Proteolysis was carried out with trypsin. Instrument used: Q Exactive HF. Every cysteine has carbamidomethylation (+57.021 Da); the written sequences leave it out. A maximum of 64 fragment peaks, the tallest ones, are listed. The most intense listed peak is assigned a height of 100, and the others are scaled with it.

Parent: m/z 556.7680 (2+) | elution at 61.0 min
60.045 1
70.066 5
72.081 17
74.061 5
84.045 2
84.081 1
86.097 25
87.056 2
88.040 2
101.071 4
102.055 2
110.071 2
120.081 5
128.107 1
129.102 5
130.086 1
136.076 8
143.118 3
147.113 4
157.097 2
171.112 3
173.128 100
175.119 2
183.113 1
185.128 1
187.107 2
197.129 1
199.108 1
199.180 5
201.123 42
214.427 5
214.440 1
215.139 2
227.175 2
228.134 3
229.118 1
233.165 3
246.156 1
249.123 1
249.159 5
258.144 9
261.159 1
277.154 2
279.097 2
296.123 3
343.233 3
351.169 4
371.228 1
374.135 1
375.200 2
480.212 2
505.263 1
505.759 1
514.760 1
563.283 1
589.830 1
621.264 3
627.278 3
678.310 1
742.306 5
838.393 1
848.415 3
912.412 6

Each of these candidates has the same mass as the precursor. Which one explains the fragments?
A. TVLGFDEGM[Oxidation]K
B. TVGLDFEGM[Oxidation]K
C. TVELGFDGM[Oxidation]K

Choice B, TVGLDFEGM[Oxidation]K.

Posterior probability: 99%
Interpreted peaks:
| m/z | ion |
|---|---|
| 147.11 | y1 |
| 351.17 | y3 |
| 480.21 | y4 |
| 627.28 | y5 |
| 742.31 | y6 |
| 912.41 | y8 |
| 201.12 | b2 |
| 258.14 | b3 |
| 371.23 | b4 |
| 129.10 | y1-H2O |
| 130.09 | y1-NH3 |
| 563.28 | y5-CH4SO |
| 678.31 | y6-CH4SO |
| 848.42 | y8-CH4SO |
| 183.11 | b2-H2O |
| 74.06 | a1 |
| 173.13 | a2 |
| 343.23 | a4 |
| 143.12 | GL-CO internal |
| 157.10 | VG internal |
| 171.11 | GL internal |
| 229.12 | LD internal |
| 72.08 | V immonium |
| 84.05 | E-H2O immonium |
| 84.08 | K-NH3 immonium |
| 86.10 | L/I immonium |
| 88.04 | D immonium |
| 102.06 | E immonium |
| 120.08 | F immonium |